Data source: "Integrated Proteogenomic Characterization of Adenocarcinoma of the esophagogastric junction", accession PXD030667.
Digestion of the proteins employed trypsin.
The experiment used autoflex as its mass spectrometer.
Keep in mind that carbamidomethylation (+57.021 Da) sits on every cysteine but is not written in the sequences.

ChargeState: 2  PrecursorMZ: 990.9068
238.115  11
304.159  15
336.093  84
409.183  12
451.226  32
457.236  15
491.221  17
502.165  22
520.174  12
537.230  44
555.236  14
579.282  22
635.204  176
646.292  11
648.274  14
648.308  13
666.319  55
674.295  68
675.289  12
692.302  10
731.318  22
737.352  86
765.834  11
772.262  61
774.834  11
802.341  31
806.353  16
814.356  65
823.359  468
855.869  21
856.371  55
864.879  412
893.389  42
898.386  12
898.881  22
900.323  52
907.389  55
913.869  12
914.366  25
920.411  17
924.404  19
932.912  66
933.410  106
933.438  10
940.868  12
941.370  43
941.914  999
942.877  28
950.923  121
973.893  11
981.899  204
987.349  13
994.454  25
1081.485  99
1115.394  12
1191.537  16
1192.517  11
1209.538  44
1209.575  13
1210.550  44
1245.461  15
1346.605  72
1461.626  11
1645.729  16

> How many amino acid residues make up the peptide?
Peptide length = 17 residues.

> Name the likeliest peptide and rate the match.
{"PGT[Phospho]PSDHQSQEASQFER": "very high"}

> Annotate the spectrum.
b(3)-H3PO4 = 238.12 | y(2) = 304.16 | b(3) = 336.09 | y(3) = 451.23 | b(5)-H2O = 502.17 | b(5) = 520.17 | b(6)-H3PO4 = 537.23 | y(4) = 579.28 | b(6) = 635.20 | y(5)-H2O = 648.31 | y(5) = 666.32 | b(7)-H3PO4 = 674.30 | y(12)++ = 731.32 | y(6) = 737.35 | y(13)-H2O++ = 765.83 | b(7) = 772.26 | y(13)++ = 774.83 | b(8)-H3PO4 = 802.34 | y(14)-H2O++ = 814.36 | y(14)++ = 823.36 | y(15)-H3PO4++ = 864.88 | y(16)-H3PO4++ = 893.39 | b(8) = 900.32 | y(15)++ = 913.87 | y(15)++ M+1 = 914.37 | prec-H3PO4++ = 941.91 | prec-H2O++ = 981.90 | b(9) = 987.35 | y(8) = 994.45 | y(9) = 1081.49 | b(10) = 1115.39 | y(10)-H2O = 1191.54 | y(10)-NH3 = 1192.52 | y(10) = 1209.54 | y(10) M+1 = 1210.55 | y(11) = 1346.61 | y(12) = 1461.63 | y(14) = 1645.73

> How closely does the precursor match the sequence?
The error is -1.0 ppm relative to the theoretical m/z of 990.9078.

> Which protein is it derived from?
GRB10-interacting GYF protein 2 (GIGYF2, Q6Y7W6), residues 380 to 396.

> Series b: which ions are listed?
b3, b5, b6, b7, b8, b9 and b10.

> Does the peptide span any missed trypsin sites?
Missed cleavages: none.